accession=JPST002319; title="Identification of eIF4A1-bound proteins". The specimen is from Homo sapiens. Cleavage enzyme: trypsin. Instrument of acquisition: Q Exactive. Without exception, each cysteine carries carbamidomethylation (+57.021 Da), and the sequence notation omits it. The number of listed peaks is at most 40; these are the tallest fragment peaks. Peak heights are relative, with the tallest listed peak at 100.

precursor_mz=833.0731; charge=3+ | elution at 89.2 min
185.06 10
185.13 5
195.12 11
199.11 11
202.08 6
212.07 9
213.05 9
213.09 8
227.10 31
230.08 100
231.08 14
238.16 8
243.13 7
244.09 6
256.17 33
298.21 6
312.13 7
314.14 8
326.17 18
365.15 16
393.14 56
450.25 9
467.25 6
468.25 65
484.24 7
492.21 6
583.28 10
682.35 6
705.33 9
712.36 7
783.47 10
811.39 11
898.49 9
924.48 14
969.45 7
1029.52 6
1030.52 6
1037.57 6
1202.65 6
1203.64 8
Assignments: 256.17 y2 +TK(+8) | 468.25 y4 +PD | 583.28 y5 +D | 682.35 y6 +V | 811.39 y7 +E | 924.48 y8 +I | 1037.57 y9 +I | 230.08 b2 +DN | 393.14 b3 +Y | 492.21 b4 +V | 238.16 y2-H2O | 450.25 y4-H2O | 212.07 b2-H2O | 213.05 b2-NH3 | 202.08 a2 | 365.15 a3 | 185.13 AL internal | 199.11 PE-CO internal | 213.09 DP internal | 227.10 PE internal | 243.13 EI internal | 244.09 DQ internal | 314.14 PDT internal | 326.17 VPE internal | 484.24 PEVSA internal
ID: DNYVPEVSALDQEIIEVDPDTK(+8) 0.90
PTMs: a heavy SILAC label on K22
Elemental formula: C102[13C]6H169N23[15N]2O42
Error: -1.0 ppm
Share of listed intensity explained: 79%
Order taken from the database: D1-N2, P5-E13, P19-D20, T21-K22